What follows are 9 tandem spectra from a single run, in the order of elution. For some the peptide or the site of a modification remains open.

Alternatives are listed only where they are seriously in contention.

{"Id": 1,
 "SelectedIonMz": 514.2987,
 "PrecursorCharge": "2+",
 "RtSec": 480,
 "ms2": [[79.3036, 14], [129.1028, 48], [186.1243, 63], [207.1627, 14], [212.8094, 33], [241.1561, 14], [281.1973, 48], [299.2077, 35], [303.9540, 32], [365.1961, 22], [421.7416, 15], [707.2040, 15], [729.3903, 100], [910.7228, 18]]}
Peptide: unassigned
Precursor neutral mass: 1026.583 Da

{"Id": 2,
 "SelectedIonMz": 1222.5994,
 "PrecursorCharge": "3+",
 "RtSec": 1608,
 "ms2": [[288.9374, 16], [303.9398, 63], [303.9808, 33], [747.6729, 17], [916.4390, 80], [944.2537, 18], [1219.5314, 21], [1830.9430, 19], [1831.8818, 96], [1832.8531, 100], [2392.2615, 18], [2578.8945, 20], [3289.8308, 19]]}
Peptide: EKFAM(+15.99)VAPDVQIEDGKGTILISSEEGETEANNPK isolated at M+3
Est. probability: 0.25
Alternatives: EHGC(+57.02)QQVKYGQC(+57.02)WVFAAVAC(+57.02)TVLRC(+57.02)LGIPTR isolated at M+1, 0.20
The fragments do not clearly separate these candidates.
Precursor neutral mass: 3664.776 Da (M+3 peak)
Peak identities for the leading candidate:
m/z 916.44: b17^2
m/z 1831.88: b17

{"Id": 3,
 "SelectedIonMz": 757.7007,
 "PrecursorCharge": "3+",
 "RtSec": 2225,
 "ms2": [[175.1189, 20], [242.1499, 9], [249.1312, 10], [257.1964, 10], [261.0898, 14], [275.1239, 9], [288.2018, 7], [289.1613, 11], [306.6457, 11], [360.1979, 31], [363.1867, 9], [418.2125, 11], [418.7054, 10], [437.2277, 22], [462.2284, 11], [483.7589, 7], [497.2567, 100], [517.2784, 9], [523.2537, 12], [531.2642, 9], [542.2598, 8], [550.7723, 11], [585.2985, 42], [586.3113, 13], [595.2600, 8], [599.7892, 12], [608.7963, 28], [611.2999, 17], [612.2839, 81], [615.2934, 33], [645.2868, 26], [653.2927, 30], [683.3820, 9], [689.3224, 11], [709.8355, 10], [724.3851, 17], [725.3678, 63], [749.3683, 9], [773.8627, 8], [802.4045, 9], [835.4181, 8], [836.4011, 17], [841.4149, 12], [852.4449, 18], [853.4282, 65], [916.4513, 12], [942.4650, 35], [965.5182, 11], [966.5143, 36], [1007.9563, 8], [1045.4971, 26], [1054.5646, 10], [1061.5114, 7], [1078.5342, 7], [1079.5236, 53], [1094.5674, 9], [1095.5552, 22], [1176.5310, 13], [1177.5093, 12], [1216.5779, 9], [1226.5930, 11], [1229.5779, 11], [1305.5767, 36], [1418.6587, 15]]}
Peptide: KKMEGDLNEMEIQLS(+27.99)HANR
Est. probability: 0.90
Formula: C93H155N29O33S2 | Bonds covered: 15 of 18 | Precursor neutral mass: 2270.080 Da
Peak identities:
m/z 175.12: y1
m/z 242.15: internal IQ
m/z 249.13: y4^2
m/z 257.20: b2
m/z 261.09: internal ME
m/z 289.16: y2
m/z 306.65: y5^2
m/z 360.20: y3
m/z 363.19: y6^2
m/z 418.21: y7-H2O^2
m/z 418.71: y7-NH3^2
m/z 483.76: y8^2
m/z 497.26: y4
m/z 517.28: b4
m/z 523.25: b9^2
m/z 595.26: y5-NH3
m/z 612.28: y5
m/z 653.29: b11^2
m/z 689.32: b6
m/z 709.84: b12^2
m/z 725.37: y6
m/z 773.86: b13^2
m/z 802.40: b7
m/z 835.42: y7-H2O
m/z 836.40: y7-NH3
m/z 853.43: y7
m/z 916.45: b8
m/z 966.51: y8
m/z 1007.96: y17^2
m/z 1045.50: b9
m/z 1078.53: y9-NH3
m/z 1095.56: y9
m/z 1176.53: b10
m/z 1226.59: y10
m/z 1305.58: b11
m/z 1418.66: b12

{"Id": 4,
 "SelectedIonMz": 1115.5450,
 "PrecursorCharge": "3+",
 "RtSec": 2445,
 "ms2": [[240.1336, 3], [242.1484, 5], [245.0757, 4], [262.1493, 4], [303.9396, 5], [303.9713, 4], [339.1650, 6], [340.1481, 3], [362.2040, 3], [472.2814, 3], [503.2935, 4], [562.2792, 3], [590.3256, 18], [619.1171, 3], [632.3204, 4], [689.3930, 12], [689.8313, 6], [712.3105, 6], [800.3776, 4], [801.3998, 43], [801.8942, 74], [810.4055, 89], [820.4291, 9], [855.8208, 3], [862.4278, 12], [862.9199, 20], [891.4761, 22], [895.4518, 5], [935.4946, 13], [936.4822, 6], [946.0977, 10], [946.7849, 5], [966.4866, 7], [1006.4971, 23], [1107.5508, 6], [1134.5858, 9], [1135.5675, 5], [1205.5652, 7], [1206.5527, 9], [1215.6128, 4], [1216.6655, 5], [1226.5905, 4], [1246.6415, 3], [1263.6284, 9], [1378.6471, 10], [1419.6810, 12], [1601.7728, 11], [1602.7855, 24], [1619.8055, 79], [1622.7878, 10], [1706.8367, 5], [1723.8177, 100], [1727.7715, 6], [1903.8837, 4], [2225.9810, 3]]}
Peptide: not identified
Precursor neutral mass: 3343.613 Da

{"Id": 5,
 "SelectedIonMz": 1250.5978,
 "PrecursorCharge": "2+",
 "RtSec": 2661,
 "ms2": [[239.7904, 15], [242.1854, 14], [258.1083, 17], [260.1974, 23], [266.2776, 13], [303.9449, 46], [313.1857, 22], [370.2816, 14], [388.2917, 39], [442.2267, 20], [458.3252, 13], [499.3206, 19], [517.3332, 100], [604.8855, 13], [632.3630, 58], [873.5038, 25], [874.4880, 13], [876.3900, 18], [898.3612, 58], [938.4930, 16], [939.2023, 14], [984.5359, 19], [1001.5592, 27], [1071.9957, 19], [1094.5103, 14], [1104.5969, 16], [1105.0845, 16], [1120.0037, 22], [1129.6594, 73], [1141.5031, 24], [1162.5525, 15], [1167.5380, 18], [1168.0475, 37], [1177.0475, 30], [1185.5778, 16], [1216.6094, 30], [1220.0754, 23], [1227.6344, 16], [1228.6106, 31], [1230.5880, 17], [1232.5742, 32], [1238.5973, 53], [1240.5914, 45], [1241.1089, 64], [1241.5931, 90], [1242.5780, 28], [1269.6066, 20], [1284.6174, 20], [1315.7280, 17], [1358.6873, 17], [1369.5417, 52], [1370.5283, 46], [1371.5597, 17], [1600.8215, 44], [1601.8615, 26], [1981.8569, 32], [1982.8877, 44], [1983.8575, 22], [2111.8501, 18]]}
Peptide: LAQESTM(+15.99)DVENDKQQLDEKLK with a sodium ion in place of a proton (+21.982 Da); the site is not settled
Est. probability: 0.40
Precursor neutral mass: 2499.181 Da
Peak identities:
m/z 242.19: y2-H2O
m/z 260.20: y2
m/z 313.19: b3
m/z 370.28: y3-H2O
m/z 388.29: y3
m/z 442.23: b4
m/z 499.32: y4-H2O
m/z 517.33: y4
m/z 632.36: y5
m/z 873.50: y7
m/z 984.54: y8-NH3
m/z 1001.56: y8
m/z 1094.51: y18^2
m/z 1129.66: y9
m/z 1241.59: p-H2O^2
m/z 1983.86: b17

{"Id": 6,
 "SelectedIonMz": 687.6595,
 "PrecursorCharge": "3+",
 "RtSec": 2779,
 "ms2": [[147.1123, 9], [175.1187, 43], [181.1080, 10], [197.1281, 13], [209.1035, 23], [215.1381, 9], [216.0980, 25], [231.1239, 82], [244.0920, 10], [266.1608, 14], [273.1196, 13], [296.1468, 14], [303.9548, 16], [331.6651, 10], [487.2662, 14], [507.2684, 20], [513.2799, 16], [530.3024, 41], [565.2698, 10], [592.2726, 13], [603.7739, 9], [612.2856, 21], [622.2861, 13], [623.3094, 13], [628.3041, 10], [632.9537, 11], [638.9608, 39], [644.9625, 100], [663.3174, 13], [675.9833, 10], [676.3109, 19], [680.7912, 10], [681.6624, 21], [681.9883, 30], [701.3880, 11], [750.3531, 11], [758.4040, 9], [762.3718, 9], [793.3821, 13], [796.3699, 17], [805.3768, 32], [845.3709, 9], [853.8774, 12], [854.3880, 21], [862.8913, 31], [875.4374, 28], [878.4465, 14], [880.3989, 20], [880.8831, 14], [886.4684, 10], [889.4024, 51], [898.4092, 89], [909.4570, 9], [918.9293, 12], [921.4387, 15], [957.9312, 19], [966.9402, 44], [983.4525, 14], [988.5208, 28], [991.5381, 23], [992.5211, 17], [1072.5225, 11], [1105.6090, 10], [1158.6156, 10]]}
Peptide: KHADSVAELGEQIDNLQR + a calcium ion in place of two protons (+37.947 Da) (site open)
Est. probability: 0.90
Precursor neutral mass: 2059.957 Da
Peak identities:
m/z 175.12: y1
m/z 266.16: b2
m/z 513.28: y4-NH3
m/z 530.30: y4
m/z 628.30: y5-NH3
m/z 644.96: y17^3
m/z 681.66: p-H2O^3
m/z 681.99: p-NH3^3
m/z 796.37: y14-H2O^2
m/z 805.38: y14^2
m/z 853.88: y15-H2O^2
m/z 862.89: y15^2
m/z 886.47: y7
m/z 889.40: y16-H2O^2
m/z 898.41: y16^2
m/z 957.93: y17-H2O^2
m/z 966.94: y17^2

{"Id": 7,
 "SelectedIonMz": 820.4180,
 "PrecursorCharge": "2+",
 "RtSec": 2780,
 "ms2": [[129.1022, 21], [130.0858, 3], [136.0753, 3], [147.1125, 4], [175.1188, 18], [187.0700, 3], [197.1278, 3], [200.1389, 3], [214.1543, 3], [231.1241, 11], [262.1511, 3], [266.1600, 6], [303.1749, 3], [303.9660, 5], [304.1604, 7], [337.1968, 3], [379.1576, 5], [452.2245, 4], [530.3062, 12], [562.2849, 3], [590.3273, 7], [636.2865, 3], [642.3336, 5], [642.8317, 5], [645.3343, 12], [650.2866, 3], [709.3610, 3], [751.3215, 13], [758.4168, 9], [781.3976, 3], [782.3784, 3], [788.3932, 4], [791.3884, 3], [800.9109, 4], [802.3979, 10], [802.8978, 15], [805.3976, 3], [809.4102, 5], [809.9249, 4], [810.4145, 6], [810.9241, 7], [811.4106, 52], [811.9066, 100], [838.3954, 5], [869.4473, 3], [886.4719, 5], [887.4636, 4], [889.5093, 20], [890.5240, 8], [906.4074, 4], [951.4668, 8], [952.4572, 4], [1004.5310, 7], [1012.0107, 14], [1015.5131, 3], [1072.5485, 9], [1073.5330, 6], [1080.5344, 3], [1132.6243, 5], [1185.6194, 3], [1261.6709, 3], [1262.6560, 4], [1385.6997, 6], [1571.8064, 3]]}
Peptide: QLDEKDSLVSQLSR, carrying a sodium ion in place of a proton (+21.982 Da) at an undetermined site
Est. probability: 0.90
Precursor neutral mass: 1638.821 Da
Peak identities:
m/z 175.12: y1
m/z 214.15: a2
m/z 262.15: y2
m/z 379.16: b3
m/z 590.33: y5
m/z 636.29: b5
m/z 751.32: b6
m/z 811.41: p-H2O^2
m/z 811.91: p-NH3^2
m/z 889.51: y8
m/z 1004.53: y9
m/z 1132.62: y10
m/z 1261.67: y11

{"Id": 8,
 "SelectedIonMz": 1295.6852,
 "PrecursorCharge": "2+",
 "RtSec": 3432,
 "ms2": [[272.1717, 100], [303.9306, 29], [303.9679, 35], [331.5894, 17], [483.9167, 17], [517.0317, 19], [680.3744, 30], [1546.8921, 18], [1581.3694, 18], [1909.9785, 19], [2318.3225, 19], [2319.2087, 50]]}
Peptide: VDQSILTGESVSVIKHTDPVPDPR isolated at M+1
Est. probability: 0.60
Precursor neutral mass: 2589.356 Da (M+1 peak)
Peak identities:
m/z 272.17: y2
m/z 680.37: y6
m/z 1909.98: b18

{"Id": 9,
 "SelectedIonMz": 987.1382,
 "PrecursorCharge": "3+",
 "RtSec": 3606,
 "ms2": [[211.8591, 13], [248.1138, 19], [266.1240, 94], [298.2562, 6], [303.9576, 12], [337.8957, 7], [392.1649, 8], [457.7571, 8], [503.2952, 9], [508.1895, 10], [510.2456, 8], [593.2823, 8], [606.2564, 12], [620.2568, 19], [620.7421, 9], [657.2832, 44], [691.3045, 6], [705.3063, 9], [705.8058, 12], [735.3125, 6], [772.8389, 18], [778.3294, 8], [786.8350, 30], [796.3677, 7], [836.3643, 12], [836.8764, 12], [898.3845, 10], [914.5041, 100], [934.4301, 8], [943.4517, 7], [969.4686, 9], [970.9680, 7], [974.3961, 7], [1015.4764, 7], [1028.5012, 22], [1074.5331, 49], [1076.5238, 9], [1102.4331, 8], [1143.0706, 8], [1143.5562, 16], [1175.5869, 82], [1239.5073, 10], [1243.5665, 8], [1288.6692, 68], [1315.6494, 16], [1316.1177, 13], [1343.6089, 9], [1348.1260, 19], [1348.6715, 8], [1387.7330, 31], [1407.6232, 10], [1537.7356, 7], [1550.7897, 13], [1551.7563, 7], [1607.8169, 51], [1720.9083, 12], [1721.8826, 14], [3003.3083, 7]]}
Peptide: AGHPFM(+15.99)W(+15.99)NEHLGYVLTC(+57.02)PSNLGTGLR
Est. probability: 0.70
Precursor neutral mass: 2958.393 Da
Peak identities:
m/z 248.11: b3-H2O
m/z 266.12: b3
m/z 392.16: internal PFM(+15.99)
m/z 457.76: y9^2
m/z 503.30: y5
m/z 510.25: b5
m/z 593.28: b6-CH4SO
m/z 620.26: b10^2
m/z 657.28: b6
m/z 705.31: b12^2
m/z 705.81: b12^2+i
m/z 778.33: b13-NH3^2
m/z 786.84: b13^2
m/z 836.36: b14^2
m/z 914.50: y9
m/z 934.43: b16-H2O^2
m/z 943.45: b16^2
m/z 1074.53: y10
m/z 1102.43: b9
m/z 1143.07: y20-H2O^2
m/z 1143.56: y20-NH3^2
m/z 1175.59: y11
m/z 1239.51: b10
m/z 1288.67: y12
m/z 1387.73: y13
m/z 1550.79: y14
m/z 1607.82: y15
m/z 1720.91: y16

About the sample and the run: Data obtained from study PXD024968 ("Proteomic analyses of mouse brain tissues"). Sample source (organism): Mus musculus. The study examines brain proteome changes in a creatine transporter (Slc6a8) knockout mouse model of creatine transporter deficiency and the effect of intranasal dodecyl creatine ester treatment. Label-free proteomics was done on cortex, hippocampus, cerebellum, brain stem and muscle from wild-type, vehicle-treated knockout and treated knockout mice (8 per group). This run set holds vehicle-treated knockout and wild-type mice. Enzymatic digestion was performed using trypsin. The mass spectrometer used was Q Exactive HF, with HCD as the fragmentation method.